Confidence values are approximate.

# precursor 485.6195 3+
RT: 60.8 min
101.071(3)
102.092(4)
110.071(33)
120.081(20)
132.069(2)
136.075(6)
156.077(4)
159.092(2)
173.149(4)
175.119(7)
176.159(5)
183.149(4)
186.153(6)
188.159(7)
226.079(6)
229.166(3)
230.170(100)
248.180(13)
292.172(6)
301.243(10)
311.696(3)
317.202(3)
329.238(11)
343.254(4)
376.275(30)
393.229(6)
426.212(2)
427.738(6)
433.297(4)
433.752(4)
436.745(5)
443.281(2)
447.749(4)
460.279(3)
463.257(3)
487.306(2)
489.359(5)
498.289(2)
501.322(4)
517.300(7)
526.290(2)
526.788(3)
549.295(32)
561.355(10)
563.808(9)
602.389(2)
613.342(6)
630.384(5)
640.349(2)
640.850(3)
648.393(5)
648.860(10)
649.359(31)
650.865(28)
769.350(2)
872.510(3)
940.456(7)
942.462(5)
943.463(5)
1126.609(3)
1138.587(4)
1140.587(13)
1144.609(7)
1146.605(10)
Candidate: [TMT6plex]-VMGLIEGQK[TMT6plex], carrying a sodium ion in place of a proton (+21.982 Da) at an undetermined site 90%
Source protein: Aldehyde dehydrogenase, dimeric NADP-preferring (ALDH3A1, P30838) | Measured neutral mass: 1453.837 Da
Ion assignments: [(376.275, "y1 +K[TMT6plex]"), (561.355, "y3 +GQ"), (498.289, "y7^2"), (1126.609, "y8 +M"), (563.808, "y8^2"), (329.238, "b1 +[TMT6plex]-V"), (460.279, "b2 +M"), (517.300, "b3 +G"), (630.384, "b4 +L"), (487.306, "y2-17"), (301.243, "a1"), (602.389, "a4"), (101.071, "Q immonium"), (230.170, "whole tag")]

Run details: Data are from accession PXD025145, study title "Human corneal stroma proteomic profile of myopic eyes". The specimen is from Homo sapiens. Recorded for this sample: run type: fraction series; material: corneal stroma tissue (surgical lenticule); clinical group: myopia; tmt channels: low myopia (3 pools) and high myopia (3 pools); fraction: fraction 14. Proteins were proteolysed with trypsin. Instrument: Q Exactive (fragmentation by HCD).